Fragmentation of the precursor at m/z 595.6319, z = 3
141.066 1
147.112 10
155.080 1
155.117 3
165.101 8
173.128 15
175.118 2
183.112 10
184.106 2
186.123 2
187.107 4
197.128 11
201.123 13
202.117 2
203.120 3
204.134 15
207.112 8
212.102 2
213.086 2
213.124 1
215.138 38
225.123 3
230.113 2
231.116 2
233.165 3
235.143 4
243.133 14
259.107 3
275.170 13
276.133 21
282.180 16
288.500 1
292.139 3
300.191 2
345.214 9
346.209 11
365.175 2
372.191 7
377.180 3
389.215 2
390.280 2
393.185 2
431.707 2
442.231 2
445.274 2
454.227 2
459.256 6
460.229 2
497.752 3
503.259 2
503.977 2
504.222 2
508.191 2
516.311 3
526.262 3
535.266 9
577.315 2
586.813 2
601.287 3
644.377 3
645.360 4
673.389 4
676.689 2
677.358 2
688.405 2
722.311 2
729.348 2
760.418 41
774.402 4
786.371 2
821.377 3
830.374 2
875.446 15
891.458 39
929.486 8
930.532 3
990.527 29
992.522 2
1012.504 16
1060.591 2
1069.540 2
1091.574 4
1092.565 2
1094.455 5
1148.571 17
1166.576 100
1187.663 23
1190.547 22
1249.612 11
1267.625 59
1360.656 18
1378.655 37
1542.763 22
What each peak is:
ion	m/z
y1 +K	147.112
y2 +G	204.134
y3 +A	275.170
y4 +A	346.209
y5 +V	445.274
y6 +A	516.311
y7 +E	645.360
y8 +E	774.402
y9 +T	875.446
y10 +H	1012.504
y11 +G	1069.540
y11²⁺	535.266
y12 +P	1166.576
y13 +T	1267.625
y15 +FQ	1542.763
b2 +EL	243.133
y2-H2O	186.123
y2-NH3	187.107
y10-H2O²⁺	497.752
y11-H2O²⁺	526.262
y12-H2O	1148.571
y13-H2O	1249.612
y14-NH3	1378.655
b2-H2O	225.123
b3-H2O	372.191
b5-H2O	601.287
a2	215.138
internal PG	155.080
internal QT-CO	202.117
internal QT-H2O	212.102
internal QT	230.113
internal FQ	276.133
internal PGH	292.139
internal FQT	377.180
internal LFQ	389.215
internal TPGH	393.185
Leading candidate: ELFQTPGHTEEAVAAGK
Probability correct: 0.99
Lower-ranked matches: none
Mods: none
Theoretical neutral mass: 1783.8741 Da
Bonds covered: 14 of 16
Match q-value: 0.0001
From protein: Proliferation marker protein Ki-67 (MKI67, P46013)
Taxon: Homo sapiens
Order not shown by the fragments: E1-L2, F3-Q4

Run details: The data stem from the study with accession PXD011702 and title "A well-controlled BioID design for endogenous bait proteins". Organism: Homo sapiens. Conditions of this sample: strain: HCT116; material: cells; treatment: doxorubicin and biotin; dose: doxorubicin 1 µM; biotin 50 µM; time: 24 h; medium: McCoy's 5A with dialyzed FBS; extract: streptavidin enrichment of biotinylated proteins. The digesting enzyme was trypsin. Spectra were acquired on Q Exactive. Multiply charged fragments may be listed at their singly charged m/z, since the data were charge-deconvoluted.